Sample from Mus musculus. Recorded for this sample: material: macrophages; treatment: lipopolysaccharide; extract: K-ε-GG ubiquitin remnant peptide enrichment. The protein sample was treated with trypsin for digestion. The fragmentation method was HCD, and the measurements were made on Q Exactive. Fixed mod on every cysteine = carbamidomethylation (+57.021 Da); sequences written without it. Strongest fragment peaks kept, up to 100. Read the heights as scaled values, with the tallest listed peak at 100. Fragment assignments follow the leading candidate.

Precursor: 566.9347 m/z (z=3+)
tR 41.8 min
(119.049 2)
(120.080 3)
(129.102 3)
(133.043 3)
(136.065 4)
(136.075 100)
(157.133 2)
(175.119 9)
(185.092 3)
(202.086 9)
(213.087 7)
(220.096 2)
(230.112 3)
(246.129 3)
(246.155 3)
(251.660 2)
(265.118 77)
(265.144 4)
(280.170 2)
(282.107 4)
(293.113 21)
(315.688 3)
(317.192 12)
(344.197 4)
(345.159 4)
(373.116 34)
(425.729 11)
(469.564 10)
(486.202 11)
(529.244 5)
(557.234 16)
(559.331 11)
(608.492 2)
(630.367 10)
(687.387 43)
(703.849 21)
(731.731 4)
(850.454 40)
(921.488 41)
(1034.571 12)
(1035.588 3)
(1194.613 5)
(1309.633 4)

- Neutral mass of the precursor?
  By the relation M = (m/z − 1.00728) × 3, M is 1697.782 Da.

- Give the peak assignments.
  175.119 = y1; 246.155 = y2; 317.192 = y3; 559.331 = y4; 280.170 = y4²⁺; 630.367 = y5; 315.688 = y5²⁺; 687.387 = y6; 344.197 = y6²⁺; 850.454 = y7; 425.729 = y7²⁺; 921.488 = y8; 1034.571 = y9; 1194.613 = y10; 1309.633 = y11; 703.849 = y12²⁺; 469.564 = y12³⁺; 293.113 = b2; 265.118 = a2; 185.092 = internal PD-CO; 213.087 = internal PD; 345.159 = internal CLA; 373.116 = internal PDC; 486.202 = internal PDCL; 133.043 = immonium C(cam); 136.075 = immonium Y

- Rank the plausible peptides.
  YEPDCLAYGAK(gg)AAR, probability 99%